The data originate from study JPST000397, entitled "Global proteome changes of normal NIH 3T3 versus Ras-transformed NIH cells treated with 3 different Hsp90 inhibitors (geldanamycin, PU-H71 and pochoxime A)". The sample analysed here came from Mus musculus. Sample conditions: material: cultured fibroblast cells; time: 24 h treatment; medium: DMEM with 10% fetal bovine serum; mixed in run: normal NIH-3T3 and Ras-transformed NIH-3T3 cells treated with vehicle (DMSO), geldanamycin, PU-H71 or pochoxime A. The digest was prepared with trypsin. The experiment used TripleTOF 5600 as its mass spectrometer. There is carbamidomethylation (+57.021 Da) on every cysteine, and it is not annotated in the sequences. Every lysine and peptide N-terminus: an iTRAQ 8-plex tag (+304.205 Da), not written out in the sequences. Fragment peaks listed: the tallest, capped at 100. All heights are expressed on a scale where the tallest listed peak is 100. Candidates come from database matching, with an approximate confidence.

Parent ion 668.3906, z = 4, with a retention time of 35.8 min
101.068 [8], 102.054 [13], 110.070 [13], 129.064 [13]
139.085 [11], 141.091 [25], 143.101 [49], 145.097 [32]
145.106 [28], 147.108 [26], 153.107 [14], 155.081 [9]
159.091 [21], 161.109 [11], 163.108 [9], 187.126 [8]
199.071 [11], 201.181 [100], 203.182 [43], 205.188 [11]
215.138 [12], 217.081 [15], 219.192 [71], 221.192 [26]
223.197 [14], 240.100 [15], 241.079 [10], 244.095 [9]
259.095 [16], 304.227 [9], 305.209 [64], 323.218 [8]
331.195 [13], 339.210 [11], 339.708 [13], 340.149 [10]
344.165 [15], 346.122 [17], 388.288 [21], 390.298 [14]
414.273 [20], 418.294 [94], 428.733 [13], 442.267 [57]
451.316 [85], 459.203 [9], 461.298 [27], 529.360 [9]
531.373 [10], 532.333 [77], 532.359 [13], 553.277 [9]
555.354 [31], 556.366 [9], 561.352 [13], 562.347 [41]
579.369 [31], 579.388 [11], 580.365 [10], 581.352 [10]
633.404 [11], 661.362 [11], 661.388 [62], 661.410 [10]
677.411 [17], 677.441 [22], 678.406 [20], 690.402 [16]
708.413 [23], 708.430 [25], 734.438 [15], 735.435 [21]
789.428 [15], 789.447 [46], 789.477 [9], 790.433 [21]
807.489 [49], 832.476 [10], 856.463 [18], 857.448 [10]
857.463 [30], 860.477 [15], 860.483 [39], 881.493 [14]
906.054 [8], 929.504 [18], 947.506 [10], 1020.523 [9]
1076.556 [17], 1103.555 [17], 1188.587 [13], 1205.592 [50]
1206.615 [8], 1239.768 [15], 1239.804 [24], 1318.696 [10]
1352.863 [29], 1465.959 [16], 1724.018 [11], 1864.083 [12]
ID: LNEQASEEILKVEQK
Probability: 0.99
Other contenders: none
Mods: only the fixed ones
Elemental formula: C96[13C]21H200N29[15N]3O37
Theoretical neutral mass: 2669.5368 Da
Matched intensity: 37%
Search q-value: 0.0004
Stretches of unproven order: none
Annotated peaks:
- b1, 418.294
- y1, 451.316
- b2, 532.333
- b3, 661.388
- b8, 1205.592
- y4, 807.489
- b4, 789.447
- y2-17, 562.347
- y2, 579.369
- y6, 1352.863
- y5, 1239.804
- y3, 708.413
- b6-18, 929.504
- int. SEE, 346.122
- b7, 1076.556
- y7, 1465.959
- y3-18, 690.402
- b5, 860.477
- a1, 390.298
- immonium E, 102.054
- b8-17, 1188.587
- b11, 1864.083
- y9, 1724.018
- b9, 1318.696
- b6, 947.506
- y4-18, 789.477
- y10^2, 906.054